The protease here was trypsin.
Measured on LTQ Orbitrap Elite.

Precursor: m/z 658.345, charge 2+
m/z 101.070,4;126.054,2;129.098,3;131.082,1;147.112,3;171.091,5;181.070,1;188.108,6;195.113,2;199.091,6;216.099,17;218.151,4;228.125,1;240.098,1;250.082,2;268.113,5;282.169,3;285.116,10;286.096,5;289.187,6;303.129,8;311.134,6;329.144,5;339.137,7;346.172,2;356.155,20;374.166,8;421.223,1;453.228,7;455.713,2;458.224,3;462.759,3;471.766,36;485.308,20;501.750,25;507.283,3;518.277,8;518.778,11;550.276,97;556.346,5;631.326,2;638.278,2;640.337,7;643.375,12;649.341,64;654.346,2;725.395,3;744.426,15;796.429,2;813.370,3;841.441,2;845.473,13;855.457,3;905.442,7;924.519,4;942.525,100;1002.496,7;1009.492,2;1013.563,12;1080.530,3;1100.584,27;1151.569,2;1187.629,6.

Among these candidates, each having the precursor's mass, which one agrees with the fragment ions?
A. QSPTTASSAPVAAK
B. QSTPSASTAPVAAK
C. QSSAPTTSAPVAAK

Selected: C, QSSAPTTSAPVAAK. Matching b and y ions: 9 for A, 9 for B and 17 for C.

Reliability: firm, 99%
Marked peaks: {"147.112": "y1", "218.151": "y2", "289.187": "y3", "485.308": "y5", "556.346": "y6", "643.375": "y7", "744.426": "y8", "845.473": "y9", "942.525": "y10", "471.766": "y10²⁺", "1013.563": "y11", "507.283": "y11²⁺", "1100.584": "y12", "1187.629": "y13", "216.099": "b2", "303.129": "b3", "374.166": "b4", "924.519": "y10-H2O", "462.759": "y10-H2O²⁺", "285.116": "b3-H2O", "356.155": "b4-H2O", "813.370": "b9-H2O", "1009.492": "b11-H2O", "1080.530": "b12-H2O", "1151.569": "b13-H2O", "101.070": "a1", "346.172": "a4", "649.341": "precursor-H2O²⁺", "458.224": "PTTSA internal"}